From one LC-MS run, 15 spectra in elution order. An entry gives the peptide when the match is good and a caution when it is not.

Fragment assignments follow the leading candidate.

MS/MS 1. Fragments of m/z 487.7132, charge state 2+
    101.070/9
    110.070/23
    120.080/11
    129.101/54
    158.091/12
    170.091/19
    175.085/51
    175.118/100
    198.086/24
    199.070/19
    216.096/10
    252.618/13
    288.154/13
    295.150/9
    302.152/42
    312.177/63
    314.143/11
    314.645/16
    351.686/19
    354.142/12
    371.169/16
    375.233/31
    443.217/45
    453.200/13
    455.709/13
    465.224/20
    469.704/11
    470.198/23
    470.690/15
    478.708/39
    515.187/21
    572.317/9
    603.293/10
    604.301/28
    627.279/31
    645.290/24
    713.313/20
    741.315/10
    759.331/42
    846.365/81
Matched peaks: a1 at 101.07, H immonium at 110.07, y1-NH3 at 158.09, y1 at 175.12, b2-H2O at 198.09, b2-NH3 at 199.07, b2 at 216.10, y2-NH3 at 295.15, y2 at 312.18, p-H2O++ at 478.71, y4-H2O at 627.28, y4 at 645.29, y5 at 759.33, y6 at 846.37
Best candidate: QSNWM(ox)HR
Posterior probability: 60%
Not ruled out: QSNW(ox)MHR (confidence 35%)
Protein: Amidophosphoribosyltransferase (Fjoh_1130, A5FKV7)
Measured neutral mass: 973.412 Da

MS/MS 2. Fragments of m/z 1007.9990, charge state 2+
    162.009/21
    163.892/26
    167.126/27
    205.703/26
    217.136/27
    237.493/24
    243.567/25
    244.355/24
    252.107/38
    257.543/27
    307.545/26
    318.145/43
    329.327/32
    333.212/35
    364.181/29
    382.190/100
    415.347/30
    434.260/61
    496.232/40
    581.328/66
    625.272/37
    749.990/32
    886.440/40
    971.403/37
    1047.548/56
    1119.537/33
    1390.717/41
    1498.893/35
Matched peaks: a2 at 217.14, int(HN) at 252.11, y3 at 333.21, b3-H2O at 364.18, b3 at 382.19, y4 at 434.26, b4 at 496.23, y5 at 581.33, b5 at 625.27, y9 at 1047.55, y12 at 1390.72
Best candidate: MLHNESQKHESIFTSVK
Posterior probability: 90%
Not ruled out: none close
Protein: Phosphoribosylformylglycinamidine synthase (purL, A5FAQ1)
Measured neutral mass: 2013.983 Da

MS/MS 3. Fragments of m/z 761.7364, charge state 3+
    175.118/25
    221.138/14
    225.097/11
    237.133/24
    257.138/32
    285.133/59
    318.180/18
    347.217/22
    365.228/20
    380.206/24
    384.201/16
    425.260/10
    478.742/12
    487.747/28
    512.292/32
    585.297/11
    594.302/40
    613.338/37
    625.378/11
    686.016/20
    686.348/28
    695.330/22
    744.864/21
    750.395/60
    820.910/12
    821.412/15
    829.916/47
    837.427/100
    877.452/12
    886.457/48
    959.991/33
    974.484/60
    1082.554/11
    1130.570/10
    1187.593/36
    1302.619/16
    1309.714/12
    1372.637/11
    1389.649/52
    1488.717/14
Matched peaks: y1 at 175.12, int(HS) at 225.10, int(VH) at 237.13, int(HF-CO) at 257.14, int(HF) at 285.13, int(FLG) at 318.18, b3-H2O at 347.22, b3 at 365.23, int(VHF) at 384.20, y3 at 425.26, y8-H2O++ at 478.74, y8++ at 487.75, b4 at 512.29, y11-H2O++ at 585.30, y11++ at 594.30, y5 at 613.34, b5 at 625.38, y19+++ at 686.02, y19+++ iso1 at 686.35, y13++ at 695.33, y14++ at 744.86, y6 at 750.40, y16-H2O++ at 820.91, y16-H2O++ iso1 at 821.41, y16++ at 829.92, y7 at 837.43, b17-H2O++ at 877.45, b17++ at 886.46, y18++ at 959.99, y8 at 974.48, y10 at 1130.57, y11 at 1187.59, y12 at 1302.62, b13 at 1309.71, y13-NH3 at 1372.64, y13 at 1389.65, y14 at 1488.72
Best candidate: KVHFLGLVSDGGVHSHTSHLR
Posterior probability: 99%
Not ruled out: none close
Protein: 2,3-bisphosphoglycerate-independent phosphoglycerate mutase (gpmI, A5FJ26)
Measured neutral mass: 2282.187 Da

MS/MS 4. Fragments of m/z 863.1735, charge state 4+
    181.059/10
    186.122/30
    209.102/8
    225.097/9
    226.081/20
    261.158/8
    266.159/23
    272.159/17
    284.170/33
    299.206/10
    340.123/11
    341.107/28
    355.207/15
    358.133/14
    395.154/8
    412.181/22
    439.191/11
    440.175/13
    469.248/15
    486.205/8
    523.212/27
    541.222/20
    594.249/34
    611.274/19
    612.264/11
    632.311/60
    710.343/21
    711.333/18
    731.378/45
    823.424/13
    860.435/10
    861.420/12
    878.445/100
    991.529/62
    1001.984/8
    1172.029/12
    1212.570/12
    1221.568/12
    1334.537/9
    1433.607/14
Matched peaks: int(GK) at 186.12, int(AH) at 209.10, b2-H2O at 225.10, b2-NH3 at 226.08, int(IF) at 261.16, y2-H2O at 266.16, int(VTA) at 272.16, y2 at 284.17, int(LGK) at 299.21, b3-H2O at 340.12, b3-NH3 at 341.11, y3 at 355.21, b3 at 358.13, b4-H2O at 439.19, b4-NH3 at 440.18, y4 at 469.25, int(YNAH) at 486.21, b5-NH3 at 541.22, b6-H2O at 611.27, b6-NH3 at 612.26, y5 at 632.31, b7-H2O at 710.34, b7-NH3 at 711.33, y6 at 731.38, b8-H2O at 823.42, y7-NH3 at 861.42, y7 at 878.45, y8 at 991.53, b21-NH3++ at 1172.03, y20++ at 1212.57, b22-NH3++ at 1221.57
Best candidate: QNDVTAVLGKPDKNYKDEDDNVIFVYNAHK
Posterior probability: 90%
Not ruled out: none close
Protein: Uncharacterized protein (Fjoh_2359, A5FHC6)
Measured neutral mass: 3448.665 Da

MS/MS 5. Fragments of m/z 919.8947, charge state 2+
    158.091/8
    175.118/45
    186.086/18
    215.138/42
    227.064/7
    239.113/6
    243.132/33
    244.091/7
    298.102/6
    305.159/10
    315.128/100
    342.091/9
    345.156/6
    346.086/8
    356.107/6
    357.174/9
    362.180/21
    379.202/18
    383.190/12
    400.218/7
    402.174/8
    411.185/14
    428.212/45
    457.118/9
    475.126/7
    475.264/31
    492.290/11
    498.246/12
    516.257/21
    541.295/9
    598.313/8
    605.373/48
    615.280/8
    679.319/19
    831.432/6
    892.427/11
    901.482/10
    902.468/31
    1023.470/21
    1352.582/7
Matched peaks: a2 at 215.14, b2 at 243.13, int(VMN) at 345.16, int(DDD) at 346.09, y3 at 379.20, int(YHT) at 402.17, int(EDDD) at 475.13, y4-H2O at 498.25, y4 at 516.26, y5 at 679.32, y7 at 892.43, y8 at 1023.47, y11 at 1352.58
Best candidate: IEEDDDVMNVYHTMK
Posterior probability: 99%
Not ruled out: none close
Protein: Probable transcriptional regulatory protein Fjoh_2560 (Fjoh_2560, A5FGS7)
Measured neutral mass: 1837.775 Da

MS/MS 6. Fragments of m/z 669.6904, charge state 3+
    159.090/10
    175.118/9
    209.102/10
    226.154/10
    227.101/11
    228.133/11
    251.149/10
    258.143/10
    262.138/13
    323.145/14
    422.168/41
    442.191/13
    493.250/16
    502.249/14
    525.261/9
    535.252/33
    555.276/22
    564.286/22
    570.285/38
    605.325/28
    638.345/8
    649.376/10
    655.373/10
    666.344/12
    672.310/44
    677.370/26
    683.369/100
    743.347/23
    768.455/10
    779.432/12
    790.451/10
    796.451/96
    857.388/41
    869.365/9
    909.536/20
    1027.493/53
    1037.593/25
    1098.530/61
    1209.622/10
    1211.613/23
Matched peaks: int(AH) at 209.10, b2 at 226.15, int(PE) at 227.10, int(NL) at 228.13, int(HI) at 251.15, y2 at 262.14, int(NAH) at 323.15, y3 at 422.17, int(PETN) at 442.19, y4 at 535.25, int(PETNL) at 555.28, b5 at 570.29, a6 at 655.37, b6-NH3 at 666.34, y5 at 672.31, b6 at 683.37, y6 at 743.35, a7 at 768.46, b7-NH3 at 779.43, b7 at 796.45, y7 at 857.39, b8 at 909.54, y9 at 1027.49, b10 at 1037.59, y10 at 1098.53, y11 at 1211.61
Best candidate: KPETNLLIAGINAHIC(cam)DK
Posterior probability: 99%
Not ruled out: none close
Protein: ATP-dependent Clp protease ATP-binding subunit ClpX (clpX, A5FJ88)
Measured neutral mass: 2006.049 Da

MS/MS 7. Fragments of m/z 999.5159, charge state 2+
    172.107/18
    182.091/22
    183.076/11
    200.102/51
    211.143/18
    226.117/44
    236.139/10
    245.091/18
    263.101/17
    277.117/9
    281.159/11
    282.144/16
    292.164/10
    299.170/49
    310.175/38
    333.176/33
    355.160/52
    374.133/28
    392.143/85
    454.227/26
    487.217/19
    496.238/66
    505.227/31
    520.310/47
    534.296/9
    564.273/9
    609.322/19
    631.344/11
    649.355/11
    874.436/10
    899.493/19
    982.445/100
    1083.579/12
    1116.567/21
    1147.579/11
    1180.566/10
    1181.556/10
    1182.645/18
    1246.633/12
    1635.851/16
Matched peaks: a2 at 172.11, b2-H2O at 182.09, b2-NH3 at 183.08, b2 at 200.10, b3-H2O at 281.16, b3-NH3 at 282.14, y2-H2O at 292.16, b3 at 299.17, y2 at 310.18, int(PQE) at 355.16, int(VPQE) at 454.23, y4 at 520.31, y5-H2O at 631.34, y5 at 649.36, y7 at 899.49, y9-CH4SO at 1083.58, y9 at 1147.58, y10-CH4SO at 1182.65, y10 at 1246.63
Best candidate: QAVPQEVVTM(ox)HIEPLYK
Posterior probability: 99%
Not ruled out: none close
Protein: PAS/PAC sensor protein (Fjoh_2525, A5FGW8)
Measured neutral mass: 1997.017 Da

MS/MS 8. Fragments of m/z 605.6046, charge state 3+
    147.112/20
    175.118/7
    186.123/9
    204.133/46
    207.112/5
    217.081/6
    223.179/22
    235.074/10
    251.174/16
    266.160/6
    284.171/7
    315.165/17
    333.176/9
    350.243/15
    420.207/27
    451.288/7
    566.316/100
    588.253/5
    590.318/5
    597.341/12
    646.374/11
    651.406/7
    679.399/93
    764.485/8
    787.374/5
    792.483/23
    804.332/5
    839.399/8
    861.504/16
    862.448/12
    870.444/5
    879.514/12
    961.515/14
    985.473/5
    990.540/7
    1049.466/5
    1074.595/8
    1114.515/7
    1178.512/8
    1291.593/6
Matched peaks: y1 at 147.11, y2-H2O at 266.16, y2 at 284.17, y6 at 787.37, y7-CH4SO at 870.44, y8-CH4SO at 985.47, y8 at 1049.47, y9-CH4SO at 1114.52, y9 at 1178.51, y10 at 1291.59
Best candidate: AAFSM(ox)LEDFEM(ox)NLHK
Posterior probability: 90%
Not ruled out: none close
Protein: Hemerythrin HHE cation binding domain protein (Fjoh_4057, A5FCK3)
Measured neutral mass: 1813.792 Da

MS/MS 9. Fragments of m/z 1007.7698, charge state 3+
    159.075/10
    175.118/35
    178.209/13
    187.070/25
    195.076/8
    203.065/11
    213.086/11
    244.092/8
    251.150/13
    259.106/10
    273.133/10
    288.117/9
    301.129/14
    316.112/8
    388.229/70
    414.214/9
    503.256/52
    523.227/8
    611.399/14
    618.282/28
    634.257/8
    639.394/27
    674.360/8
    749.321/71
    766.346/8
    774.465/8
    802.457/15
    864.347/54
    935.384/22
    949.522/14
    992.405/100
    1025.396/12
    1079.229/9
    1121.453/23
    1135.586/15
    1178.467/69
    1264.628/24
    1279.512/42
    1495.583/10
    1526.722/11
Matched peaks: int(TG) at 159.08, y1 at 175.12, int(GE) at 187.07, int(DS) at 203.07, int(GEG) at 244.09, int(LH) at 251.15, int(ETG) at 288.12, y5-NH3++ at 301.13, int(GEE) at 316.11, y3 at 388.23, int(LHY) at 414.21, y4 at 503.26, a5 at 611.40, y5 at 618.28, b5 at 639.39, y6 at 749.32, a6 at 774.47, b6 at 802.46, y7 at 864.35, y8 at 935.38, b7 at 949.52, y9 at 992.41, y10 at 1121.45, b9 at 1135.59, y11 at 1178.47, b10 at 1264.63, y12 at 1279.51, y14 at 1495.58, b12 at 1526.72
Best candidate: KFLLHYFGEEFDSETGEGADMDDNVR
Posterior probability: 99%
Not ruled out: none close
Protein: DNA helicase RecQ (Fjoh_0281, A5FNA4)
Measured neutral mass: 3020.288 Da

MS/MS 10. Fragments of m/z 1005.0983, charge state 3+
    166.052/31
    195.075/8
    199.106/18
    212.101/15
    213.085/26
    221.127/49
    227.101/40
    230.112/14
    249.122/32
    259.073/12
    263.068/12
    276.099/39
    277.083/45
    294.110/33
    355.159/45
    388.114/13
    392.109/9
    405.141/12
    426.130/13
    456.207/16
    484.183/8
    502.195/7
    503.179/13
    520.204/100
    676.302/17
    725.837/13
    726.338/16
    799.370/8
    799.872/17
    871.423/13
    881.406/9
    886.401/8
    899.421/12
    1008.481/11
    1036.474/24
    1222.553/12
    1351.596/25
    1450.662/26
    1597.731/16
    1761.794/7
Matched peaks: y1 at 166.05, int(PE-CO) at 199.11, a2 at 221.13, int(PE) at 227.10, y2-CH4SO at 230.11, b2 at 249.12, int(M(ox)D) at 263.07, y2-H2O at 276.10, y2-NH3 at 277.08, y2 at 294.11, int(PEQ) at 355.16, int(M(ox)DE) at 392.11, y3-H2O at 405.14, int(YM(ox)D) at 426.13, y4-CH4SO at 456.21, y4-H2O at 502.20, y4-NH3 at 503.18, y4 at 520.20, b11++ at 676.30, b12++ at 725.84, b12++ iso1 at 726.34, b13++ at 799.37, a8 at 871.42, b8-H2O at 881.41, b8 at 899.42, a9 at 1008.48, b9 at 1036.47, b10 at 1222.55, b11 at 1351.60, b12 at 1450.66, b13 at 1597.73
Best candidate: TFLDLDGHHWEVFYM(ox)DETQIPEQM(ox)
Posterior probability: 90%
Not ruled out: none close
Protein: Lactoylglutathione lyase-like protein (Fjoh_1706, A5FJ74)
Measured neutral mass: 3012.273 Da

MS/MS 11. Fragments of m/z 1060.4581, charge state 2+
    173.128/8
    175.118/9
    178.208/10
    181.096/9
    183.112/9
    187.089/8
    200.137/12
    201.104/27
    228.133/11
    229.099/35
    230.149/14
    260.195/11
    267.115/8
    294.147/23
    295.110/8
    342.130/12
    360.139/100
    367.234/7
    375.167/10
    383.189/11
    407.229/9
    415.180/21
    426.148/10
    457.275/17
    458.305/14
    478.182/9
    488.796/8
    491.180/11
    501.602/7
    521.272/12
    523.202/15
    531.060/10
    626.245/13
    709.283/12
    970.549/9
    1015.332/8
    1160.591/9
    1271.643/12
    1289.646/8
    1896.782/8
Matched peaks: int(IN-CO) at 200.14, a2 at 201.10, int(IN) at 228.13, b2 at 229.10, y2-CH4SO at 230.15, int(MY-CO) at 267.12, y2 at 294.15, int(MY) at 295.11, b3-H2O at 342.13, b3 at 360.14, int(NIM(ox)) at 375.17, y3 at 407.23, int(DDAI) at 415.18, int(MMY) at 426.15, y4-CH4SO at 457.28, b4 at 491.18, y4 at 521.27, int(PMMY) at 523.20, y9-CH4SO at 970.55, b8 at 1015.33, y12-CH4SO at 1271.64
Best candidate: MPMMYMDDAIDATINIM(ox)K
Posterior probability: 90%
Not ruled out: none close
Protein: NAD-dependent epimerase/dehydratase (Fjoh_1200, A5FKP2)
Measured neutral mass: 2118.902 Da

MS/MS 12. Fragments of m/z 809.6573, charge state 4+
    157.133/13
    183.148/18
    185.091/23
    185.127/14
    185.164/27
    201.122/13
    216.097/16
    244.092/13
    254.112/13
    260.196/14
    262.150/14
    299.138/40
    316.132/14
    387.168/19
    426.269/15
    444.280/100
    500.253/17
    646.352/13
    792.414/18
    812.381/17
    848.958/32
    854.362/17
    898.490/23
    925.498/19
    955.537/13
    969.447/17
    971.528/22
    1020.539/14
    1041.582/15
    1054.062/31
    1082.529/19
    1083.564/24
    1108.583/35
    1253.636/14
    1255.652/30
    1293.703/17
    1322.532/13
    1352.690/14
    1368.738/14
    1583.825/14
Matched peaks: int(AI-CO) at 157.13, int(SP) at 185.09, int(AI) at 185.13, int(IS) at 201.12, int(SQ) at 216.10, int(NE) at 244.09, y2 at 260.20, a2 at 299.14, int(PSM) at 316.13, int(PSMA) at 387.17, y4-H2O at 426.27, y4 at 444.28, int(PSMAI) at 500.25, y13++ at 792.41, y14++ at 848.96, b7 at 854.36, y15++ at 898.49, y8 at 971.53, y9 at 1108.58, y10 at 1255.65, y11 at 1368.74, y13 at 1583.83
Best candidate: YYNEGNISPSMAIVLSQLFHYNLHPSIK
Posterior probability: 90%
Not ruled out: none close
Protein: Transcriptional regulator, AraC family (Fjoh_0941, A5FLE2)
Measured neutral mass: 3234.600 Da

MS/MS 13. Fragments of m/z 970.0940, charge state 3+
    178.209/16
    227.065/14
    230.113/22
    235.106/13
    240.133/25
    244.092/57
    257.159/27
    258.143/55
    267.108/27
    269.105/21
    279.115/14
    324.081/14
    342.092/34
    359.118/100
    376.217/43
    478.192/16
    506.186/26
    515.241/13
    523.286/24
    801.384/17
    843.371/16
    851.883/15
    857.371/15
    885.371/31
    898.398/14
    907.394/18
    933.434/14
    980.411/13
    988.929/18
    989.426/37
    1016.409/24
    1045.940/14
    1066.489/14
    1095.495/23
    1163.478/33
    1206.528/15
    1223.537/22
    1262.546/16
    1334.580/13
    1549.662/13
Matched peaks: b2-NH3 at 227.07, int(TQ) at 230.11, b2 at 244.09, y2-H2O at 257.16, y2-NH3 at 258.14, int(EH) at 267.11, int(HM) at 269.11, int(MF) at 279.12, b3-NH3 at 342.09, b3 at 359.12, y3 at 376.22, a4 at 478.19, b4 at 506.19, int(HMFV) at 515.24, y4 at 523.29, b14++ at 843.37, a7 at 857.37, b7 at 885.37, b15-H2O++ at 898.40, b15++ at 907.39, b16-NH3++ at 980.41, b16++ at 988.93, b16++ iso1 at 989.43, b8 at 1016.41, b17-NH3++ at 1045.94, y8 at 1095.50, b9 at 1163.48, y9-NH3 at 1206.53, b10 at 1262.55
Best candidate: DQDFLEHMFVATNHQYMMFFTQK
Posterior probability: 99%
Not ruled out: none close
Protein: DNA gyrase subunit A (gyrA, A5FGR8)
Measured neutral mass: 2907.260 Da

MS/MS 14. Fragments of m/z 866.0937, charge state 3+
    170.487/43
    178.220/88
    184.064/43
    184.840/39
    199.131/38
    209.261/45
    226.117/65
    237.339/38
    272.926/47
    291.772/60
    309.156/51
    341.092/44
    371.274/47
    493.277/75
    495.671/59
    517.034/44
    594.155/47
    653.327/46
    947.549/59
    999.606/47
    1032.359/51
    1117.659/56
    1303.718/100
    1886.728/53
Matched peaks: y4 at 493.28, y8 at 947.55, y10 at 1117.66, y12 at 1303.72
Best candidate: MAQFDM(ox)NPQTIADGILELVSMKK
Posterior probability: 40%
Not ruled out: M(ox)AQFDMNPQTIADGILELVSMKK (confidence 20%); something else (confidence 40%)
Measured neutral mass: 2595.259 Da

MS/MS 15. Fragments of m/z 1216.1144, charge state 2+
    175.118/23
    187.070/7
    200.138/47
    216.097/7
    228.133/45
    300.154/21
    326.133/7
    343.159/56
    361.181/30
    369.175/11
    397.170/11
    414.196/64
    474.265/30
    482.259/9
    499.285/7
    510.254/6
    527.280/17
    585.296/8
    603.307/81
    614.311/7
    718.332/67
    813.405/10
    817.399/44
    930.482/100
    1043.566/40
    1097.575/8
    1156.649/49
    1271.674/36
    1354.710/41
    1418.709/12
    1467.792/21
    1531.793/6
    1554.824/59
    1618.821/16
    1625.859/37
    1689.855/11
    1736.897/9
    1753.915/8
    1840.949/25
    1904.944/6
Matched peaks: y1 at 175.12, int(DA) at 187.07, a2 at 200.14, int(SQ) at 216.10, b2 at 228.13, int(IDA) at 300.15, b3-NH3 at 326.13, b3 at 343.16, y3 at 361.18, b4-NH3 at 397.17, b4 at 414.20, y4 at 474.27, a5 at 499.29, b5-NH3 at 510.25, b5 at 527.28, y5-H2O at 585.30, y5 at 603.31, b6 at 614.31, y6 at 718.33, b8 at 813.41, y7 at 817.40, y8 at 930.48, y9 at 1043.57, y10 at 1156.65, y11 at 1271.67, y12-CH4SO at 1354.71, y12 at 1418.71, y13-CH4SO at 1467.79, y13 at 1531.79, y14-CH4SO at 1554.82, y14 at 1618.82, y15-CH4SO at 1625.86, y15 at 1689.86, y16-CH4SO at 1753.92, y17-CH4SO at 1840.95, y17 at 1904.94
Best candidate: NIDALSQASLM(ox)DLILVDEIGER
Posterior probability: 99%
Not ruled out: none close
Protein: DNA ligase (ligA, A5FE87)
Measured neutral mass: 2430.214 Da

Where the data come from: Sample species: Flavobacterium johnsoniae UW101. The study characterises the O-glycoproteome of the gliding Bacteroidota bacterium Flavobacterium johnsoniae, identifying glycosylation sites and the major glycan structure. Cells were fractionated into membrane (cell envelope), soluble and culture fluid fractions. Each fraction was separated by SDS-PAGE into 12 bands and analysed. Recorded for this sample: strain: UW101; material: soluble fraction; extract: SDS-PAGE gel bands, trypsin digest. The digesting enzyme was trypsin. Instrument used: Orbitrap Fusion Lumos.